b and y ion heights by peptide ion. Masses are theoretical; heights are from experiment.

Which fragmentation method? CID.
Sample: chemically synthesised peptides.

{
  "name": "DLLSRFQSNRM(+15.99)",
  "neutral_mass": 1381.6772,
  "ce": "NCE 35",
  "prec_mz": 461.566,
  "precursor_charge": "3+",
  "peak_list": [[166.0532, 1, "y1"], [229.1183, 11, "b2"], [262.1183, 1, "y4 2+"], [293.1714, 1, "b5 2+"], [322.1544, 1, "y2"], [326.1476, 1, "y5 2+"], [342.2024, 4, "b3"], [366.7056, 1, "b6 2+"], [399.6818, 1, "y6 2+"], [429.2344, 1, "b4"], [430.7349, 2, "b7 2+"], [436.1973, 1, "y3"], [474.2509, 1, "b8 2+"], [477.7323, 2, "y7 2+"], [523.2293, 3, "y4"], [531.2723, 1, "b9 2+"], [577.7904, 100, "y9 2+"], [585.3355, 1, "b5"], [609.3229, 1, "b10 2+"], [634.3324, 1, "y10 2+"], [651.2879, 1, "y5"], [732.4039, 1, "b6"], [798.3563, 1, "y6"], [860.4625, 1, "b7"], [947.4945, 1, "b8"], [954.4574, 1, "y7"]]
}

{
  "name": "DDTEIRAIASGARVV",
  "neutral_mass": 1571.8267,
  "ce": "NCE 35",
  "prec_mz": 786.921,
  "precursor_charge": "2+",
  "peak_list": [[231.0612, 1, "b2"], [330.1954, 1, "y7 2+"], [332.1089, 1, "b3"], [373.2558, 1, "y3"], [401.1905, 1, "b7 2+"], [422.2560, 1, "y9 2+"], [444.2929, 1, "y4"], [457.7325, 1, "b8 2+"], [461.1514, 1, "b4"], [493.2511, 1, "b9 2+"], [500.3065, 2, "y10 2+"], [501.3144, 2, "y5"], [556.8486, 19, "y11 2+"], [565.2778, 1, "b11 2+"], [574.2355, 1, "b5"], [588.3464, 2, "y6"], [600.7964, 1, "b12 2+"], [621.3699, 3, "y12 2+"], [659.3835, 5, "y7"], [671.8937, 100, "y13 2+"], [678.8469, 15, "b13 2+"], [728.3812, 3, "b14 2+"], [729.4072, 46, "y14 2+"], [730.3366, 12, "b6"], [772.4676, 3, "y8"], [801.3737, 1, "b7"], [843.5047, 7, "y9"], [914.4578, 3, "b8"], [985.4949, 2, "b9"], [999.6058, 1, "y10"], [1072.5270, 1, "b10"], [1112.6898, 1, "y11"], [1129.5483, 1, "b11"], [1200.5854, 1, "b12"], [1241.7324, 1, "y12"], [1342.7802, 1, "y13"], [1356.6866, 1, "b13"], [1457.8070, 1, "y14"]]
}

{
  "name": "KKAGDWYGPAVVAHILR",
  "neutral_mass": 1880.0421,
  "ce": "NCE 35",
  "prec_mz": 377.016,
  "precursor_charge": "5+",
  "peak_list": [[110.0830, 1, "b3 3+"], [129.0901, 2, "b4 3+"], [129.1022, 2, "b2 2+"], [144.6051, 1, "y2 2+"], [167.4324, 1, "b5 3+"], [175.1190, 4, "y1"], [180.1202, 1, "y4 3+"], [193.1315, 1, "b4 2+"], [201.1472, 2, "y3 2+"], [229.4589, 1, "b6 3+"], [236.8220, 9, "y6 3+"], [250.6450, 1, "b5 2+"], [257.1972, 1, "b2"], [269.8448, 29, "y7 3+"], [283.8133, 1, "b7 3+"], [288.2030, 11, "y2"], [293.5239, 8, "y8 3+"], [302.8205, 15, "b8 3+"], [305.1952, 27, "y5 2+"], [325.8748, 70, "y9 3+"], [328.2343, 2, "b3"], [335.1714, 13, "b9 3+"], [343.6847, 3, "b6 2+"], [344.8819, 5, "y10 3+"], [354.7294, 97, "y6 2+"], [358.8504, 26, "b10 3+"], [385.2558, 1, "b4"], [391.8732, 6, "b11 3+"], [399.2364, 2, "y11 3+"], [401.2871, 4, "y3"], [404.2636, 92, "y7 2+"], [425.2163, 19, "b7 2+"], [439.7822, 100, "y8 2+"], [448.5751, 1, "b13 3+"], [453.7271, 86, "b8 2+"], [461.2628, 1, "y12 3+"], [488.3085, 34, "y9 2+"], [494.2614, 3, "b14 3+"], [499.6051, 5, "y13 3+"], [500.2827, 2, "b5"], [502.2534, 34, "b9 2+"], [516.8193, 3, "y10 2+"], [531.9561, 1, "b15 3+"], [537.7720, 60, "b10 2+"], [538.3460, 71, "y4"], [542.2913, 1, "y15 3+"], [569.6508, 1, "b16 3+"], [587.3062, 16, "b11 2+"], [598.3510, 1, "y11 2+"], [609.3831, 4, "y5"], [672.3589, 1, "b13 2+"], [686.3621, 1, "b6"], [708.4515, 1, "y6"], [777.4148, 1, "y14 2+"], [797.4304, 1, "b15 2+"], [807.5200, 1, "y7"], [849.4254, 1, "b7"], [878.5571, 1, "y8"], [906.4468, 1, "b8"]]
}

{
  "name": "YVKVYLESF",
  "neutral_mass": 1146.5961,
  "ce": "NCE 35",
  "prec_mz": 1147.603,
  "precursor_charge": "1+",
  "peak_list": [[382.1609, 1, "y3"], [391.2340, 8, "b3"], [490.3024, 29, "b4"], [495.2449, 1, "y4"], [653.3657, 23, "b5"], [658.3083, 4, "y5"], [757.3767, 4, "y6"], [766.4498, 52, "b6"], [885.4716, 29, "y7"], [895.4924, 100, "b7"], [982.5244, 82, "b8"], [984.5400, 1, "y8"]]
}

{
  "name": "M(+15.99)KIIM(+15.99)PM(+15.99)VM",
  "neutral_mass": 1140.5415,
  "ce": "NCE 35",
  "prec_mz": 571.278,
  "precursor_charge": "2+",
  "peak_list": [[249.1267, 7, "y2"], [276.1376, 4, "b2"], [325.1742, 2, "b5 2+"], [389.2217, 7, "b3"], [396.1621, 2, "y3"], [447.2183, 23, "b7 2+"], [493.2149, 98, "y4"], [496.7525, 100, "b8 2+"], [497.7603, 21, "y8 2+"], [502.3058, 32, "b4"], [640.2503, 29, "y5"], [649.3412, 84, "b5"], [746.3939, 1, "b6"], [753.3344, 5, "y6"], [866.4185, 5, "y7"], [893.4293, 11, "b7"], [992.4977, 8, "b8"], [994.5134, 1, "y8"]]
}

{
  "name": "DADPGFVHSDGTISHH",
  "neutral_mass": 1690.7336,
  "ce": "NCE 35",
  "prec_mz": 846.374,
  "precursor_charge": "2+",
  "peak_list": [[293.1357, 1, "y2"], [302.0983, 1, "b3"], [380.1677, 2, "y3"], [399.1510, 1, "b4"], [420.1878, 1, "b8 2+"], [427.1936, 1, "y8 2+"], [456.1725, 1, "b5"], [493.2518, 1, "y4"], [495.7230, 1, "y9 2+"], [521.2172, 1, "b10 2+"], [545.2573, 1, "y10 2+"], [594.2994, 1, "y5"], [600.2518, 1, "b12 2+"], [603.2409, 3, "b6"], [647.3022, 1, "y12 2+"], [651.3209, 7, "y6"], [695.8286, 100, "y13 2+"], [700.3099, 1, "b14 2+"], [702.3093, 5, "b7"], [753.3420, 6, "y14 2+"], [766.3478, 4, "y7"], [768.8393, 5, "b15 2+"], [788.8606, 12, "y15 2+"], [839.3682, 1, "b8"], [853.3799, 3, "y8"], [926.4003, 2, "b9"], [990.4388, 8, "y9"], [1041.4272, 3, "b10"], [1089.5072, 5, "y10"], [1098.4487, 1, "b11"], [1199.4963, 1, "b12"], [1236.5756, 2, "y11"], [1293.5970, 1, "y12"], [1312.5804, 1, "b13"], [1390.6498, 1, "y13"], [1399.6124, 1, "b14"], [1505.6768, 1, "y14"], [1536.6714, 3, "b15"]]
}

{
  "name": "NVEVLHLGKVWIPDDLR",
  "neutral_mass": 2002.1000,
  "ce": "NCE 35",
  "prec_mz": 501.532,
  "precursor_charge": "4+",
  "peak_list": [[175.1190, 2, "y1"], [202.1186, 1, "y3 2+"], [214.1186, 47, "b2"], [288.2030, 72, "y2"], [308.1585, 100, "y5 2+"], [343.1612, 4, "b3"], [346.6899, 2, "b6 2+"], [363.8853, 1, "b10 3+"], [364.7005, 2, "y6 2+"], [381.2170, 1, "y9 3+"], [403.2299, 6, "y3"], [403.2320, 6, "b7 2+"], [425.9118, 2, "b11 3+"], [442.2296, 3, "b4"], [457.7402, 11, "y7 2+"], [463.6065, 46, "b12 3+"], [483.6051, 19, "y12 3+"], [495.7902, 1, "b9 2+"], [495.9574, 1, "b13 3+"], [507.2744, 1, "y8 2+"], [518.2569, 9, "y4"], [521.2998, 20, "y13 3+"], [534.2997, 3, "b14 3+"], [545.3244, 1, "b10 2+"], [554.3226, 23, "y14 3+"], [555.3137, 33, "b5"], [571.3218, 1, "y9 2+"], [599.8326, 12, "y10 2+"], [610.3367, 1, "b16 3+"], [615.3097, 89, "y5"], [638.3641, 10, "b11 2+"], [692.3726, 1, "b6"], [694.9061, 19, "b12 2+"], [724.9041, 3, "y12 2+"], [728.3937, 3, "y6"], [743.4324, 8, "b13 2+"], [781.4461, 2, "y13 2+"], [800.9459, 1, "b14 2+"], [805.4567, 1, "b7"], [830.9803, 1, "y14 2+"], [858.4594, 1, "b15 2+"], [862.4781, 1, "b8"], [914.4730, 1, "y7"], [945.0358, 1, "y16 2+"], [990.5731, 1, "b9"], [1013.5414, 1, "y8"], [1089.6415, 1, "b10"], [1275.7208, 1, "b11"]]
}

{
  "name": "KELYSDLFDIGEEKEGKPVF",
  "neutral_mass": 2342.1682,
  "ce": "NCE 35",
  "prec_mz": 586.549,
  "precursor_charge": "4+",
  "peak_list": [[166.0863, 1, "y1"], [186.1181, 1, "b3 2+"], [258.1448, 1, "b2"], [265.1547, 1, "y2"], [267.6497, 1, "b4 2+"], [274.1656, 1, "y5 2+"], [311.1658, 1, "b5 2+"], [311.8395, 1, "y8 3+"], [354.8537, 1, "y9 3+"], [362.2074, 1, "y3"], [368.6792, 2, "b6 2+"], [371.2289, 3, "b3"], [402.7343, 2, "y7 2+"], [411.5556, 12, "y11 3+"], [425.2213, 12, "b7 2+"], [467.2556, 2, "y8 2+"], [490.3024, 8, "y4"], [498.9207, 57, "y13 3+"], [531.7769, 7, "y9 2+"], [534.2922, 4, "b4"], [536.6154, 6, "y14 3+"], [547.3239, 4, "y5"], [556.2689, 11, "b9 2+"], [556.6103, 11, "b14 3+"], [560.2877, 42, "y10 2+"], [574.9577, 5, "y15 3+"], [603.9684, 4, "y16 3+"], [612.8110, 9, "b10 2+"], [616.8297, 21, "y11 2+"], [618.6317, 1, "b16 3+"], [621.3243, 2, "b5"], [641.3217, 3, "b11 2+"], [658.3228, 2, "y17 3+"], [661.3300, 1, "b17 3+"], [674.3432, 92, "y12 2+"], [676.3665, 4, "y6"], [696.0175, 1, "y18 3+"], [705.8430, 1, "b12 2+"], [736.3512, 24, "b6"], [739.0317, 18, "y19 3+"], [747.8774, 100, "y13 2+"], [804.4194, 6, "y14 2+"], [804.4614, 6, "y7"], [834.4118, 4, "b14 2+"], [849.4352, 20, "b7"], [861.9329, 2, "y15 2+"], [898.9331, 1, "b15 2+"], [905.4489, 1, "y16 2+"], [927.4438, 1, "b16 2+"], [933.5040, 1, "y8"], [991.4913, 1, "b17 2+"], [996.5037, 1, "b8"], [1040.0177, 1, "b18 2+"], [1043.5226, 1, "y18 2+"], [1062.5466, 1, "y9"], [1089.5519, 1, "b19 2+"], [1111.5306, 2, "b9"], [1224.6146, 1, "b10"]]
}